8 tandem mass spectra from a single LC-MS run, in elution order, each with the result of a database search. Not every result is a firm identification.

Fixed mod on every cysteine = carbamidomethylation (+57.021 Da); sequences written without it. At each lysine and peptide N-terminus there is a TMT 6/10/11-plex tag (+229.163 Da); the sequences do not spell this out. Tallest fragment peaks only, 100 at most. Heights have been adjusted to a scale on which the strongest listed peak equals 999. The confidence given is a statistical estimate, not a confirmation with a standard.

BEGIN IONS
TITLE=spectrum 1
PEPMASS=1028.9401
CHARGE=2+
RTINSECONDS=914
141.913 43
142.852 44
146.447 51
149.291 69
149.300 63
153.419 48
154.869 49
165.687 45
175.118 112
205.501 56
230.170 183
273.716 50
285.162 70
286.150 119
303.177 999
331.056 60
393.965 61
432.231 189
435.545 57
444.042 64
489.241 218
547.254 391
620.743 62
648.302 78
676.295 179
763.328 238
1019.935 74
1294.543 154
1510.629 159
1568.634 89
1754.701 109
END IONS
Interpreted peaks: 175.118 [y1] | 303.177 [y2] | 489.241 [y4] | 1294.543 [y13] | 1510.629 [y15] | 432.231 [b2] | 547.254 [b3] | 676.295 [b4] | 763.328 [b5] | 1568.634 [b14] | 1754.701 [b16] | 286.150 [y2-17] | 648.302 [a4] | 1019.935 [precursor-18^2] | 230.170 [tag ion]
Candidate: SDDESPSTSSGSSDADQR (high, 90%)
Cleavages seen: 7 of 17
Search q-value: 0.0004
Species: Homo sapiens
Order not fixed by the main ion series: S1-D2, P6-D14, A15-D16

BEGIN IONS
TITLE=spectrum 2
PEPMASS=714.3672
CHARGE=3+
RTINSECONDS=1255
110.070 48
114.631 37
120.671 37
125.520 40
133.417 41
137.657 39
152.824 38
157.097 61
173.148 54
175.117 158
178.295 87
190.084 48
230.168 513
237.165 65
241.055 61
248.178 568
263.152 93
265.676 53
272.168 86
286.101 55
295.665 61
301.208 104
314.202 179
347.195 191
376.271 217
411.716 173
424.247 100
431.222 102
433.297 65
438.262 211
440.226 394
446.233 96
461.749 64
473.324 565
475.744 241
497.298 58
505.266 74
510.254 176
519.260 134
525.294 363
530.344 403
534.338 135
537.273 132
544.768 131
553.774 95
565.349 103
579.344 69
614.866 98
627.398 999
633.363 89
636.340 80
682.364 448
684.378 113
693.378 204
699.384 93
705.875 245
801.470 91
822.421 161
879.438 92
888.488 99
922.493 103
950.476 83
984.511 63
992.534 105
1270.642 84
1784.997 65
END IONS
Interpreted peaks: 376.271 [y1] | 473.324 [y2] | 237.165 [y2^2] | 530.344 [y3] | 265.676 [y3^2] | 627.398 [y4] | 314.202 [y4^2] | 801.470 [y6] | 888.488 [y7] | 301.208 [b1] | 438.262 [b2] | 525.294 [b3] | 263.152 [b3^2] | 693.378 [b5] | 347.195 [b5^2] | 822.421 [b6] | 411.716 [b6^2] | 879.438 [b7] | 440.226 [b7^2] | 950.476 [b8] | 475.744 [b8^2] | 519.260 [b9^2] | 431.222 [b7-18^2] | 510.254 [b9-18^2] | 553.774 [b10-18^2] | 497.298 [a3] | 110.070 [imm H] | 230.168 [tag ion]
Candidate: AHSPAEGASSESSSPGPK (very high, 99%)
Cleavages seen: 14 of 17
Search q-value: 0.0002
Species: Mus musculus
Order not fixed by the main ion series: P4-A5, S10-E11

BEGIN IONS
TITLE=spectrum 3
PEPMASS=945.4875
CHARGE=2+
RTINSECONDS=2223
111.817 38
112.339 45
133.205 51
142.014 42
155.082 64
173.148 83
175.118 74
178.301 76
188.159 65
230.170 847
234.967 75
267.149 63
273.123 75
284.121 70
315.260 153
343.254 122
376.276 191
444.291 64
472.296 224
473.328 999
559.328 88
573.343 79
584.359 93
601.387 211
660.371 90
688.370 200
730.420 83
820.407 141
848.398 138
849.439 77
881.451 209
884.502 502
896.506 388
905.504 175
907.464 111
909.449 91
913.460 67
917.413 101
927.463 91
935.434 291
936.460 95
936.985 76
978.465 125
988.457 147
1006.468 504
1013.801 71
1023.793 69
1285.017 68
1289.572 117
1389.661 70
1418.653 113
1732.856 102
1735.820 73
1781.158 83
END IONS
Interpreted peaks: 376.276 [y1] | 473.328 [y2] | 601.387 [y3] | 730.420 [y4] | 884.502 [y6] | 343.254 [b1] | 472.296 [b2] | 559.328 [b3] | 688.370 [b4] | 848.398 [b5] | 935.434 [b6] | 1006.468 [b7] | 584.359 [y3-17] | 917.413 [b6-18] | 988.457 [b7-18] | 315.260 [a1] | 660.371 [a4] | 820.407 [a5] | 155.082 [internal-PG] | 284.121 [internal-PGE] | 230.170 [tag ion]
Candidate: LESECSAPGEQPK (very high, 99%)
Cleavages seen: 11 of 12
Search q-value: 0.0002
Order not fixed by the main ion series: P8-G9

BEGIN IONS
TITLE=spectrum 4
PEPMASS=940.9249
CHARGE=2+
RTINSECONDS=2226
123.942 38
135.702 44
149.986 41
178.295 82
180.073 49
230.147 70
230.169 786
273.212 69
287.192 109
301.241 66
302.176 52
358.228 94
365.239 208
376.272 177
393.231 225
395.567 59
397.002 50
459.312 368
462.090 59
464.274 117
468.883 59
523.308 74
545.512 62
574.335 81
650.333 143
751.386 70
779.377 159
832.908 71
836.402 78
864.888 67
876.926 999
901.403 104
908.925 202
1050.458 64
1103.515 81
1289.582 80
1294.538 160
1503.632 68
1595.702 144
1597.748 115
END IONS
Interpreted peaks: 376.272 [y1] | 523.308 [y2] | 393.231 [b1] | 464.274 [b2] | 650.333 [b4] | 779.377 [b5] | 836.402 [b6] | 459.312 [y2-64] | 574.335 [y3-64] | 1294.538 [b10-64] | 365.239 [a1] | 751.386 [a5] | 908.925 [precursor-64^2] | 230.169 [tag ion]
Candidate: YAGEEGM(ox)MEDM(ox)K (low, 40%); YAGEEGMM(ox)EDM(ox)K (very low, 35%); YAGEEGM(ox)M(ox)EDMK (very low, 25%)
Positional isomers that this scan does not fully resolve.
Species: Mus musculus

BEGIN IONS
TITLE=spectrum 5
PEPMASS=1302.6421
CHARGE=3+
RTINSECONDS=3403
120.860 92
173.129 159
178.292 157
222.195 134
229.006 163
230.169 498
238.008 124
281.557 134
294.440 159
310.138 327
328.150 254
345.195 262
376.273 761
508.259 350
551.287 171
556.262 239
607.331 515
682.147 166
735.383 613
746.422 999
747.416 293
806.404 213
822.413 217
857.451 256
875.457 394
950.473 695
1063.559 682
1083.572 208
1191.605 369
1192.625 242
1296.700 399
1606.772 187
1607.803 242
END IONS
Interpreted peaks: 376.273 [y1] | 746.422 [y5] | 875.457 [y6] | 345.195 [b1] | 508.259 [b2] | 607.331 [b3] | 735.383 [b4] | 822.413 [b5] | 950.473 [b6] | 1063.559 [b7] | 1191.605 [b8] | 1606.772 [b13] | 857.451 [y6-18] | 1296.700 [y11-64] | 310.138 [internal-PET-18] | 328.150 [internal-PET] | 556.262 [internal-PETVE] | 230.169 [tag ion]
Candidate: DYVQSQLQGSEAAPETVEPSEAPVM(ox)AAEPTGDK (high, 90%)
Cleavages seen: 12 of 32
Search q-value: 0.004
Species: Mus musculus
Order not fixed by the main ion series: G9-A13, P14-A27, P29-D32

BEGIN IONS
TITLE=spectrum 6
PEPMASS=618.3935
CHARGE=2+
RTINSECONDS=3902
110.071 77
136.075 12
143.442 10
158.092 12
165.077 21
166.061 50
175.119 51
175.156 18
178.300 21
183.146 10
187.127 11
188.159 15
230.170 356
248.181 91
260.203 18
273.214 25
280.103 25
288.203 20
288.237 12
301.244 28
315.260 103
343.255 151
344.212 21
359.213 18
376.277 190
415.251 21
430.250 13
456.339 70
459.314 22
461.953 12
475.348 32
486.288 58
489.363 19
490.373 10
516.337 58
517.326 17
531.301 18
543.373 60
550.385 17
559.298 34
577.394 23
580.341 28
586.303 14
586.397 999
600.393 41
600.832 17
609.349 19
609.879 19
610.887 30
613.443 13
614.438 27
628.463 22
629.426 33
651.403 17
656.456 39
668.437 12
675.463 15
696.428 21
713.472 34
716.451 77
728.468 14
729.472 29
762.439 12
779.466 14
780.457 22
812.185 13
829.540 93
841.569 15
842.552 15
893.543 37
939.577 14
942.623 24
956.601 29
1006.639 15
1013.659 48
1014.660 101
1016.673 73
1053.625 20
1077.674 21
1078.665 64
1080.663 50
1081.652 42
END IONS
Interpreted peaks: 376.277 [y1] | 580.341 [y3] | 780.457 [y5] | 893.543 [y6] | 343.255 [b1] | 456.339 [b2] | 543.373 [b3] | 656.456 [b4] | 713.472 [b5] | 459.314 [y2-64] | 516.337 [y3-64] | 716.451 [y5-64] | 762.439 [y5-18] | 829.540 [y6-64] | 315.260 [a1] | 628.463 [a4] | 586.397 [precursor-64^2] | 609.879 [precursor-17^2] | 230.170 [tag ion]
Candidate: ILSLGM(ox)K (moderate, 80%); LLSLGM(ox)K (very low, 15%)
Leucine and isoleucine cannot be told apart here.

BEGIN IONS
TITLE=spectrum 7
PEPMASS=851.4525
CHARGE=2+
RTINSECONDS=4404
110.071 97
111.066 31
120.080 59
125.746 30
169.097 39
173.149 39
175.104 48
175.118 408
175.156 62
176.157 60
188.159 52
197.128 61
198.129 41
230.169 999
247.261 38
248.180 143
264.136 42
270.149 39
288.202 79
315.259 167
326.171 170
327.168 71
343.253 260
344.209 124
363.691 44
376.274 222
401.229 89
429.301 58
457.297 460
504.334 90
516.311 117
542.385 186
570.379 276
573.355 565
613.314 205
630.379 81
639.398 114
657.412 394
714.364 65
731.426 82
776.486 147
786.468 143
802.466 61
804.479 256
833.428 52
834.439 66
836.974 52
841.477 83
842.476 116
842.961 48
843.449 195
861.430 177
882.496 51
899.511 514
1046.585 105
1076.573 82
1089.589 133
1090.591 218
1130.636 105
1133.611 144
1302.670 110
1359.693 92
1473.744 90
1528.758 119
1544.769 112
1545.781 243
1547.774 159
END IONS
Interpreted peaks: 175.118 [y1] | 516.311 [y4] | 841.477 [y7] | 1089.589 [y9] | 344.209 [b1] | 401.229 [b2] | 613.314 [b4] | 714.364 [b5] | 861.430 [b6] | 833.428 [a6] | 120.080 [imm F] | 230.169 [tag ion]
Candidate: NGPDTFPVEVLER (high, 90%)
Cleavages seen: 7 of 12
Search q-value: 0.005
Species: Mus musculus
Order not fixed by the main ion series: P3-D4, P7-E9, V10-E12

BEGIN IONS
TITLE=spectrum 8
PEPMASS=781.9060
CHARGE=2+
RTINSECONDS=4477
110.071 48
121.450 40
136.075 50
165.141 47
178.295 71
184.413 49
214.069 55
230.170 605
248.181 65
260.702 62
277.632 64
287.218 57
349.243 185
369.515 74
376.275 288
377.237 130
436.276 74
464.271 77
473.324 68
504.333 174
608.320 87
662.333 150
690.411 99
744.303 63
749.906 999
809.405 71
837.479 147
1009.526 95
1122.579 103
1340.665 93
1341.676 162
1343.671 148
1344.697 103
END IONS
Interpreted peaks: 376.275 [y1] | 504.333 [y2] | 690.411 [y3] | 837.479 [y4] | 377.237 [b1] | 464.271 [b2] | 1122.579 [y7-64] | 662.333 [b4-64] | 809.405 [b5-64] | 349.243 [a1] | 436.276 [a2] | 749.906 [precursor-64^2] | 230.170 [tag ion]
Candidate: FSM(ox)DFWQK (very high, 99%)
Cleavages seen: 6 of 7
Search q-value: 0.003
Order not fixed by the main ion series: M3-D4

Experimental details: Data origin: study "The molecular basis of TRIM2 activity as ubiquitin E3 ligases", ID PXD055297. Species in the dataset: Homo sapiens and Mus musculus. Conditions of this sample: method: TMT isobaric labelling, high pH reversed-phase fractionation, nanoLC-MS/MS DDA; fraction: fraction 7. Protease for the digest: trypsin. Spectra were acquired by HCD fragmentation.